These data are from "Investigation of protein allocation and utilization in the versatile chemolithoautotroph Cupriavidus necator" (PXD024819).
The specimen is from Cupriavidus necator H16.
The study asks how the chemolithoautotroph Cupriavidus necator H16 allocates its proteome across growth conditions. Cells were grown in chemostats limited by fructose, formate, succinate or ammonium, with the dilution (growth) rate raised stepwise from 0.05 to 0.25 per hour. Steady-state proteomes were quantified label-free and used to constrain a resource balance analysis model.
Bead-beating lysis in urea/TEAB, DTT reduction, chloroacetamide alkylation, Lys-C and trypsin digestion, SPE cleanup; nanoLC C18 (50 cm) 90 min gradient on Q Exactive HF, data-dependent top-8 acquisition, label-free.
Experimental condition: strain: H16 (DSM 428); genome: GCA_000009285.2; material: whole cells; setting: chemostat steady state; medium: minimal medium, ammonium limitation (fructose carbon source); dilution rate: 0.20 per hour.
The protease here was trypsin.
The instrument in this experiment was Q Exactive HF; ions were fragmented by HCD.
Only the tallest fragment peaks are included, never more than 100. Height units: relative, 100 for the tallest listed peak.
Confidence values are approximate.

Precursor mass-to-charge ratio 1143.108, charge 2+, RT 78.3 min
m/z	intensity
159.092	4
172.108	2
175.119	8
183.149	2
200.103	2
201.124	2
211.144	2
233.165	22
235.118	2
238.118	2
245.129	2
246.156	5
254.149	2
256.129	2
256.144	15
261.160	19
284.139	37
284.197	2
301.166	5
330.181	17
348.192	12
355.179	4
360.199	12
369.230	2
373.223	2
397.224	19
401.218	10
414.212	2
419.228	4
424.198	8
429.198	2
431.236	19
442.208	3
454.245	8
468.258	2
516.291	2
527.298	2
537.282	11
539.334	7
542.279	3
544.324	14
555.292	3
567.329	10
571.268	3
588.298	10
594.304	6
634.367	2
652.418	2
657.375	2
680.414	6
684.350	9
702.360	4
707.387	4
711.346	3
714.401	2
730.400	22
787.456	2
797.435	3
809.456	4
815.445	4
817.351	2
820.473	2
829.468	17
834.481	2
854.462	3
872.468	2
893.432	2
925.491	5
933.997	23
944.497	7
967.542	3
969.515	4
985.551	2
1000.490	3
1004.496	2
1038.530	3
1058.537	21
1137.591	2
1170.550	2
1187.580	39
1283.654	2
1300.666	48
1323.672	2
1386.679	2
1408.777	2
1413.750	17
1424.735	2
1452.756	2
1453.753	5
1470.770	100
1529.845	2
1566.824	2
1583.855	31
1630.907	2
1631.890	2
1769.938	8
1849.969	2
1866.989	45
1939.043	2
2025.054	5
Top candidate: FISAPWLGLLENDVWLANAR
Assignment confidence: 99%
PTMs: none
Theoretical neutral mass: 2284.2004 Da
Matched intensity: 84%
Bond coverage: 18 of 19
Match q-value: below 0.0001
Protein: L-threonine aldolase (ltaA, Q0K830)
Protein positions: 240-259
Organism: Cupriavidus necator
Measured neutral mass: 2284.201 Da
Order not fixed by the main ion series: F1-I2
Marked peaks:
* 159.092 = W immonium
* 175.119 = y1
* 201.124 = IS internal
* 233.165 = a2
* 238.118 = SAP-H2O internal
* 246.156 = y2
* 256.129 = SAP internal
* 256.144 = PW-CO internal
* 261.160 = b2
* 284.139 = PW internal
* 284.197 = LGL internal
* 330.181 = b3-H2O
* 348.192 = b3
* 355.179 = APW internal
* 360.199 = y3
* 397.224 = PWL internal
* 401.218 = b4-H2O
* 414.212 = y4-NH3
* 419.228 = b4
* 431.236 = y4
* 442.208 = SAPW internal
* 454.245 = PWLG internal
* 468.258 = APWL internal
* 527.298 = y5-NH3
* 544.324 = y5
* 567.329 = PWLGL internal
* 680.414 = PWLGLL internal
* 684.350 = b6-H2O
* 702.360 = b6
* 730.400 = y6
* 797.435 = b7-H2O
* 815.445 = b7
* 829.468 = y7
* 854.462 = b8-H2O
* 872.468 = b8
* 925.491 = y16-NH3(2+)
* 933.997 = y16(2+)
* 944.497 = y8
* 967.542 = b9-H2O
* 969.515 = y17(2+)
* 985.551 = b9
* 1058.537 = y9
* 1170.550 = y10-NH3
* 1187.580 = y10
* 1300.666 = y11
* 1413.750 = y12
* 1452.756 = y13-H2O
* 1453.753 = y13-NH3
* 1470.770 = y13
* 1566.824 = y14-NH3
* 1583.855 = y14
* 1769.938 = y15
* 1849.969 = y16-NH3
* 1866.989 = y16
* 2025.054 = y18